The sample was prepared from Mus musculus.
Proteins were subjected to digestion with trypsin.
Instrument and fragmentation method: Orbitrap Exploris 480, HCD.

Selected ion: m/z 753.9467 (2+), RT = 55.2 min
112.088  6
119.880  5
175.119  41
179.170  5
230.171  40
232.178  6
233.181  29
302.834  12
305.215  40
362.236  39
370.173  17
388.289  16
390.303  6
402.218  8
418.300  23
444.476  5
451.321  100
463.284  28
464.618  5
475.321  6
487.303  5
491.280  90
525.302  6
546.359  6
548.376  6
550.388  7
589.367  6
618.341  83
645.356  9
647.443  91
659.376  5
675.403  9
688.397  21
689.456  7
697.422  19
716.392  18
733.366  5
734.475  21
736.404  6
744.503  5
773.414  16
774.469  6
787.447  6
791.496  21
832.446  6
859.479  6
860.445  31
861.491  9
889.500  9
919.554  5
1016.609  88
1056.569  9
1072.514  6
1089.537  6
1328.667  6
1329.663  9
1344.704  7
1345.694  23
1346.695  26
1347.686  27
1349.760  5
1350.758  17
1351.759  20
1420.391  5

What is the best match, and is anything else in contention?
(tmtpro)-GEPGAGSPVK(tmtpro)
ID confidence: firm, 99%
Lower-ranked matches: -

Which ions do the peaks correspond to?
451.32 y1 | 647.44 y3 | 491.28 b2 | 1016.61 y8 | 305.22 intact tag | 362.24 b1 | 860.45 b7 | 463.28 a2 | 734.48 y4 | 791.50 y5 | 688.40 a5 | 716.39 b5 | 370.17 internal PGAGS | 773.41 b6 | 645.36 b4 | 1056.57 b9 | 550.39 y2 | 832.45 a7 | 774.47 y5-NH3 | 919.55 y7

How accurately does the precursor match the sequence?
The mass error is +5.9 ppm, as the calculated m/z is 753.9422.